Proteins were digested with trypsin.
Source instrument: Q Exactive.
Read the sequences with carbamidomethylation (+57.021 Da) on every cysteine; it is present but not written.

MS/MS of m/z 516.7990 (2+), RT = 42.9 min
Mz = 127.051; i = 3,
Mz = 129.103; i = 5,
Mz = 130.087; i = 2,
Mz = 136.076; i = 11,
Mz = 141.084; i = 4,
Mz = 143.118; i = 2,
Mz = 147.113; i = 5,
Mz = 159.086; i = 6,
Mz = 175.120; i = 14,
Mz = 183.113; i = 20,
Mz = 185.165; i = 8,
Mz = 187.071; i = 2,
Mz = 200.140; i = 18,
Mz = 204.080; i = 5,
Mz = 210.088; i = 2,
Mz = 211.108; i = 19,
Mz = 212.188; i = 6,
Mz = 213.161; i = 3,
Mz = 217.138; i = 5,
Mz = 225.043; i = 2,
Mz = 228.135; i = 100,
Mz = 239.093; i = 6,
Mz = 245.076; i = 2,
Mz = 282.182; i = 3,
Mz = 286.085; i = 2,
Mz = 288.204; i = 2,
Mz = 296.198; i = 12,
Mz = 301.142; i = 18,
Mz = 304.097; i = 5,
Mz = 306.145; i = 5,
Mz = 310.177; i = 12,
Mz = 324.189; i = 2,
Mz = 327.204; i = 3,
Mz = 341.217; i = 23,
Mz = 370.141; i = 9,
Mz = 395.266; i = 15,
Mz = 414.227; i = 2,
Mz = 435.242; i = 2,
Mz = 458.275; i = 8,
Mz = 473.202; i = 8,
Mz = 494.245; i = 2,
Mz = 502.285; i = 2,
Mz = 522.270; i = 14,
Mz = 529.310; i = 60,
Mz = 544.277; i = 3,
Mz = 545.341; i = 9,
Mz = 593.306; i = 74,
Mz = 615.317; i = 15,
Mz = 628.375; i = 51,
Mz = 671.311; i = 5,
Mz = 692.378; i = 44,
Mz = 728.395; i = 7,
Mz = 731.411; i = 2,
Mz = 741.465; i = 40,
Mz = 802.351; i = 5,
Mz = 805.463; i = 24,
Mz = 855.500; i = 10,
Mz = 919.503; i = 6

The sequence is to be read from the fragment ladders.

The precursor ion at m/z 516.7990 carries charge 2+, so its neutral mass is 1031.583 Da.

y series read C-terminus first; origin at water plus a proton (19.018):
y1 175.120: +156.102 = R
y2 288.204: +113.084 = L/I
y3 435.242: +147.038 = M(+15.99)
y4 522.270: +87.028 = S
y5 593.306: +71.036 = A
y6 692.378: +99.072 = V
y7 805.463: +113.085 = L/I
y8 919.503: +114.040 = N
Last y ion to MH+: 113.09 = L/I

b-ion series, N-terminus onward, starting at 1.007 (a proton):
b2 228.135: +227.128 = possibly A + R, or L/I + N, or Q + V (order not shown)
b3 341.217: +113.082 = L/I

Matched peptide: LNLVASM(+15.99)IR. Calculated mass: 1031.580 Da. The masses do not tell L from I, so that choice is not read from the ladders.

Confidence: 0.99
What each peak is: 175.120 [y1] | 288.204 [y2] | 435.242 [y3] | 522.270 [y4] | 593.306 [y5] | 692.378 [y6] | 805.463 [y7] | 919.503 [y8] | 228.135 [b2] | 341.217 [b3] | 458.275 [y4-CH4SO] | 529.310 [y5-CH4SO] | 628.375 [y6-CH4SO] | 741.465 [y7-CH4SO] | 211.108 [b2-NH3] | 324.189 [b3-NH3] | 200.140 [a2] | 185.165 [int(LV-CO)] | 213.161 [int(LV)] | 327.204 [int(NLV)]
Probable second peptide in the scan: GDMIAAYYK, charge 2, m/z 516.25; its peaks: 147.113 [y1] | 304.097 [b3] | 310.177 [y2] | 544.277 [y4] | 615.317 [y5] | 728.395 [y6]